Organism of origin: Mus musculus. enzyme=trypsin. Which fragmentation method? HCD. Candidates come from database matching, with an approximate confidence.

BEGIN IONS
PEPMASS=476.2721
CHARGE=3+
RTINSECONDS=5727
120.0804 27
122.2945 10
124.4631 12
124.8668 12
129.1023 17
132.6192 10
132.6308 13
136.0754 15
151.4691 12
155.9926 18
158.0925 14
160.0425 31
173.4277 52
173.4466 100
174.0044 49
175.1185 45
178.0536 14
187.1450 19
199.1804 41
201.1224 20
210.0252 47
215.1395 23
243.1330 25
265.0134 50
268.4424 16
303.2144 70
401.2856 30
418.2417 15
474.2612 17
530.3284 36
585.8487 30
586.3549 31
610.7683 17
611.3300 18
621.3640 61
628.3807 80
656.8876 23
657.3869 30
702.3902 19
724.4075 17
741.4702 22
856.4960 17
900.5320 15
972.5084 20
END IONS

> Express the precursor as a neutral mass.
1425.794 Da, the result of (m/z minus 1.00728) times 3.

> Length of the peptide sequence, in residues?
12 amino acid residues.

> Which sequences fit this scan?
NAALREELELLR
Match confidence: 0.99
Could also be: none

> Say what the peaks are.
a2 at 158.0925 | y1 at 175.1185 | y3 at 401.2856 | y4 at 530.3284 | y9 2+ at 585.8487 | y9 2+ M+1 at 586.3549 | y10 2+ at 621.3640 | y11 2+ at 656.8876 | y11 2+ M+1 at 657.3869

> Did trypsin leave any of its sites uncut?
1, located after R5.

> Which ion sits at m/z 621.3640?
The signal at m/z 621.3640 corresponds to y10 2+, namely the last 10 residues (ALREELELLR), charge 2+.

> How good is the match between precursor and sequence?
The computed m/z is 476.2719; the error is therefore +0.3 ppm.